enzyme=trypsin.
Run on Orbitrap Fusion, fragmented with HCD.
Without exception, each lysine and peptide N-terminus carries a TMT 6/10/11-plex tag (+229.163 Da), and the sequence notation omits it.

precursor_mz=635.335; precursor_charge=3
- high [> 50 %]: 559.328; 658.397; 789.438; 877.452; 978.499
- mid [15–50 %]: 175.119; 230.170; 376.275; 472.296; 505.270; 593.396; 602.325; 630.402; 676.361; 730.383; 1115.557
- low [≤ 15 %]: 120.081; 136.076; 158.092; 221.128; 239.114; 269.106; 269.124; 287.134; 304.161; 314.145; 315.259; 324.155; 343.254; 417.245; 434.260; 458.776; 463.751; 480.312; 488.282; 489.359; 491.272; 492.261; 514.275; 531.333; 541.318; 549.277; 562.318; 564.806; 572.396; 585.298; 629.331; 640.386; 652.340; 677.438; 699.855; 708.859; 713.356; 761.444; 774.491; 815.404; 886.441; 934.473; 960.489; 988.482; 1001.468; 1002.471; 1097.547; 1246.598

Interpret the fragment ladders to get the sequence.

From precursor m/z 635.335 and charge 3+, the neutral mass comes to 1902.983 Da.

In the y series, reading runs from the C-terminus and begins at water plus a proton (19.018):
y1 175.119: +156.101 = R
y2 304.161: +129.042 = E
y3 417.245: +113.084 = L/I
y4 488.282: +71.037 = A
y5 602.325: +114.043 = N
y6 730.383: +128.058 = Q
y7 877.452: +147.069 = F
y8 978.499: +101.047 = T
y9 1115.557: +137.058 = H
y10 1246.598: +131.041 = M
MH+ minus the last y ion: 657.39 = an unread stretch

b series, read from the N-terminus, starting from a proton (1.007):
b1 343.254: +342.247 = L/I with the terminal +229.16
b2 472.296: +129.042 = E
b3 559.328: +87.032 = S
b4 658.397: +99.069 = V
b5 789.438: +131.041 = M

The peptide in the match is LESVMHTFQNAIER, at 1902.982 Da by calculation. The mass differences alone cannot distinguish L from I.

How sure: 0.99
Peak assignments: 120.081 [immonium F], 158.092 [y1-NH3], 175.119 [y1], 230.170 [cleaved tag], 239.114 [internal-HT], 269.106 [internal-MH], 287.134 [y2-NH3], 304.161 [y2], 314.145 [internal-QNA], 315.259 [a1], 343.254 [b1], 417.245 [y3], 463.751 [b6²⁺], 472.296 [b2], 488.282 [y4], 505.270 [b7-H2O²⁺], 514.275 [b7²⁺], 531.333 [a3], 541.318 [b3-H2O], 549.277 [y9-H2O²⁺], 559.328 [b3], 585.298 [y5-NH3], 602.325 [y5], 629.331 [precursor-H2O³⁺], 630.402 [a4], 640.386 [b4-H2O], 658.397 [b4], 699.855 [b10-H2O²⁺], 708.859 [b10²⁺], 713.356 [y6-NH3], 730.383 [y6], 761.444 [a5], 789.438 [b5], 877.452 [y7], 960.489 [y8-H2O], 978.499 [y8], 1097.547 [y9-H2O], 1115.557 [y9], 1246.598 [y10]
Likely co-fragmented peptide: GFQNLIDAYGVASYR (3+, m/z 635.00): 434.260 [b2], 562.318 [b3], 652.340 [y6], 676.361 [b4], 815.404 [y7], 886.441 [y8], 1001.468 [y9]